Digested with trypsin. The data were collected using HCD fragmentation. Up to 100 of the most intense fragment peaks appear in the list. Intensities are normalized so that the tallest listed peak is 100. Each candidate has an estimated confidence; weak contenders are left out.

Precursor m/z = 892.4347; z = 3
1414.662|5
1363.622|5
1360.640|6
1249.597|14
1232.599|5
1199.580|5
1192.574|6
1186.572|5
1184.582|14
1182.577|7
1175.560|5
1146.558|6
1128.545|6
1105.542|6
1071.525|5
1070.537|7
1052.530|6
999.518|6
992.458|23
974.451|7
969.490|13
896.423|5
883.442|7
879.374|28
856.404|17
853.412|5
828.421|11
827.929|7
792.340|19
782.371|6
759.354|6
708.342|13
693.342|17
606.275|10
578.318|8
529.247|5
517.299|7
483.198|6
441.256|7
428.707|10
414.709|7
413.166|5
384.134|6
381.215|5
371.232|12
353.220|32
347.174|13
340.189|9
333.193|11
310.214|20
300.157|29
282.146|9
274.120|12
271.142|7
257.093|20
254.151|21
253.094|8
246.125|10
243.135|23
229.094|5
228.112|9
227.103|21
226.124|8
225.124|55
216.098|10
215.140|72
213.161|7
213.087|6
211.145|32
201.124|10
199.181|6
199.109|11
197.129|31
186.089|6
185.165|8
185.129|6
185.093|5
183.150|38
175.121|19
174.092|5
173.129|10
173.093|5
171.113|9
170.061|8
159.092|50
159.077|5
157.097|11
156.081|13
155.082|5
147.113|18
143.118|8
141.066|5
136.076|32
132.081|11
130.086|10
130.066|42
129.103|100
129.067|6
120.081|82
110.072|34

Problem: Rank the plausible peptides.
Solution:
1) GVNPDEAVAFGAAVQGSILSGEGGDETK, 0.99

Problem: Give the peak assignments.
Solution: y1 at 147.113 | y6 at 606.275 | y8 at 792.340 | y9 at 879.374 | y10 at 992.458 | y11 at 1105.542 | y12 at 1192.574 | y13 at 1249.597 | b2 at 157.097 | b3 at 271.142 | b8 at 782.371 | b9 at 853.412 | b12 at 1128.545 | b13 at 1199.580 | y1-NH3 at 130.086 | y10-H2O at 974.451 | y14-NH3 at 1360.640 | a2 at 129.103 | int EAV-H2O at 282.146 | int EAV at 300.157 | int AFGA at 347.174 | int GSIL at 371.232 | int PDEA at 413.166 | imm F at 120.081

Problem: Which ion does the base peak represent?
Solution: m/z 129.103, ion a2, the first 2 residues (GV), charge 1+, minus CO.

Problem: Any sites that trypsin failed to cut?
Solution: Missed cleavages: none.

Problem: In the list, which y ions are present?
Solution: y1, y6, y8, y9, y10, y11, y12 and y13.

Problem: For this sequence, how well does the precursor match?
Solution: With a calculated m/z of 892.4313, the error comes to +3.8 ppm.